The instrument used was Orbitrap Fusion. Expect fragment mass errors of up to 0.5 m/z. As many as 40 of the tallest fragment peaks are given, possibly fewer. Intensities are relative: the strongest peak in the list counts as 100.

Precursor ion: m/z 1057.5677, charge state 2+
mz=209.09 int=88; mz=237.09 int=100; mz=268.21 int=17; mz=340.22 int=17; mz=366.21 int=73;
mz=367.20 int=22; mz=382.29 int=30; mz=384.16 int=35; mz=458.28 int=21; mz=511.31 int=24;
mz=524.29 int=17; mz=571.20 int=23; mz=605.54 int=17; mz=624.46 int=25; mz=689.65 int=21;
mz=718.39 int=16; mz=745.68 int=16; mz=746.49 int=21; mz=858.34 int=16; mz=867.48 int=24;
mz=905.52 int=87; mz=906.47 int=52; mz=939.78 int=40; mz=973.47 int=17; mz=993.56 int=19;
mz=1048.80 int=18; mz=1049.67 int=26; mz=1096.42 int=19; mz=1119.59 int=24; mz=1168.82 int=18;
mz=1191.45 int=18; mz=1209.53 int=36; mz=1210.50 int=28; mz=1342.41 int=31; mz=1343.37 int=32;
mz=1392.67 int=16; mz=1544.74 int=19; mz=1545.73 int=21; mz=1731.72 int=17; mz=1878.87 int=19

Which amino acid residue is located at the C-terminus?
That is lysine (K).

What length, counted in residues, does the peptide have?
Its length is 19 residues.

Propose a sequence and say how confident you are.
HVFWGSGSHTLPALLENLK(+8.01) [99%]

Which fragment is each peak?
268.21 [y2] | 382.29 [y3] | 511.31 [y4] | 624.46 [y5] | 905.52 [y8] | 1119.59 [y10] | 1343.37 [y12] | 1544.74 [y15] | 939.78 [y17²⁺] | 237.09 [b2] | 384.16 [b3] | 858.34 [b8] | 1096.42 [b10] | 1209.53 [b11] | 605.54 [b11²⁺] | 689.65 [b13²⁺] | 366.21 [b3-H2O] | 1191.45 [b11-H2O] | 209.09 [a2] | 1048.80 [prec-H2O²⁺] | 367.20 [b3-H2O 13C] | 906.47 [y8 13C] | 1210.50 [b11 13C] | 1545.73 [y15 13C]

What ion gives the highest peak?
At m/z 237.09 the ion is b2, which denotes the first 2 residues (HV), charge 1+.